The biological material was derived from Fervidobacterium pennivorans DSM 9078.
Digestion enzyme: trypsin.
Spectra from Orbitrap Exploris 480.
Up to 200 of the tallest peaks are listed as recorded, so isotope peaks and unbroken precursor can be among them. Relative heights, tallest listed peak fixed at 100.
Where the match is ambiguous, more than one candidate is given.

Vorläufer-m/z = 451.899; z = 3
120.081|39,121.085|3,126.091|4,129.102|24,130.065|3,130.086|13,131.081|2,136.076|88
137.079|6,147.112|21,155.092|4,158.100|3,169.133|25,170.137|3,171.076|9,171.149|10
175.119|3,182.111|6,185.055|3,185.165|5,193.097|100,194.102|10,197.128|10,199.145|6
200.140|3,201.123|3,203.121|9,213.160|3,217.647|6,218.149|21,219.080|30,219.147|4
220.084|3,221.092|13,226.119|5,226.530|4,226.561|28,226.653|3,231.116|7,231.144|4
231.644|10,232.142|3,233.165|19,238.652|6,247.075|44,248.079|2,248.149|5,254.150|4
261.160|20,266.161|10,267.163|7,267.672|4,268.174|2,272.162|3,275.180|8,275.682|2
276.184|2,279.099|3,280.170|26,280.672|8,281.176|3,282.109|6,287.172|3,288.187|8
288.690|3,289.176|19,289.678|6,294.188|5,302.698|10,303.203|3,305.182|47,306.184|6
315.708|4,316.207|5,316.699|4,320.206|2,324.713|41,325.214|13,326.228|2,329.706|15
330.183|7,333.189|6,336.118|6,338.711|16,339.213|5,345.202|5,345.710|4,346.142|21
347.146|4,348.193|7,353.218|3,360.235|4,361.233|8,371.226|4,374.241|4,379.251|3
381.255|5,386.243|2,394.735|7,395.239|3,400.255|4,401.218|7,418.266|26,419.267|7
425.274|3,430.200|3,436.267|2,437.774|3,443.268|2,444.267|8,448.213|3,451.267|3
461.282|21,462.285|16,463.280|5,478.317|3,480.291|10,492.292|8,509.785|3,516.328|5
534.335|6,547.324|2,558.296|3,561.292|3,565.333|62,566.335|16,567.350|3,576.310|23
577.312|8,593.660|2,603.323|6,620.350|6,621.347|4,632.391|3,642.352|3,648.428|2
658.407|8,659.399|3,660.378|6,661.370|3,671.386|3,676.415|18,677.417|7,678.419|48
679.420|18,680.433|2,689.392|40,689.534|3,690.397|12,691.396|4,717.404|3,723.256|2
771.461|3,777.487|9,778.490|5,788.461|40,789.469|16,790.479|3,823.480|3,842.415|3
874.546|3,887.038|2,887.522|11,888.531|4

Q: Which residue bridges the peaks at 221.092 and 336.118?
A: The distance between the peaks is 115.026, which fits the residue mass of aspartate (D), 115.027.

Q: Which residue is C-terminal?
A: It is lysine (K).

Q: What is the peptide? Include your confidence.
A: GYDMVVLDTGRK (0.99)

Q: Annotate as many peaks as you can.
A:
- a2, 193.10
- Y immonium, 136.08
- y7, 788.46
- y6, 689.39
- y1-H2O, 129.10
- y5, 576.31
- y4, 461.28
- internal DMV, 346.14
- y1, 147.11
- y7 13C, 789.47
- b2, 221.09
- y1-NH3, 130.09
- y6 13C, 690.40
- y8, 887.52
- a2 13C, 194.10
- y5 13C, 577.31
- y8^2, 444.27
- y7^2, 394.74
- internal MVV, 330.18
- b3, 336.12
- Y immonium 13C, 137.08
- y6^2, 345.20
- y3, 360.24
- y6 13C2, 691.40
- y8 13C, 888.53
- internal DMV 13C, 347.15
- y4^2, 231.14
- y7 13C2, 790.48
- y9^2, 509.79
- y6-H2O, 671.39
- y5-H2O, 558.30
- internal DTGR, 430.20
- y7^2 13C, 395.24
- y4-H2O, 443.27
Likely interfering peptide: HKLTPVIFLSAK (3+, m/z 451.95): y2 218.15, b2 266.16, y3 305.18, y4 418.27, b4 480.29, y5 565.33, b6 676.42, y6 678.42, y7 777.49